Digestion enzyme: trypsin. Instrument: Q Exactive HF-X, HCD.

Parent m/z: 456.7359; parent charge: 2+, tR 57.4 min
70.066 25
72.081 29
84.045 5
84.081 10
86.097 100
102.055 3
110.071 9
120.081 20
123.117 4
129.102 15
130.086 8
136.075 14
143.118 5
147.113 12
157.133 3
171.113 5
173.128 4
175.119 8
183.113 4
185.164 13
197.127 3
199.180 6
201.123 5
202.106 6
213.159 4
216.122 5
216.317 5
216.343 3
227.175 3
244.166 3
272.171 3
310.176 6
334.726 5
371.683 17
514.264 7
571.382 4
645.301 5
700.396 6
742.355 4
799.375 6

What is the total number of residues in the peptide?
Its length is 8 residues.

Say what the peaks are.
147.113  y1
310.176  y2
514.264  y4
645.301  y5
742.355  y6
371.683  y6(2+)
799.375  y7
171.113  b2
129.102  y1-18
130.086  y1-17
143.118  a2
70.066  imm P
84.081  imm K-17
86.097  imm L/I
120.081  imm F
136.075  imm Y

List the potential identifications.
LGPMGFYK
Estimated probability: 99%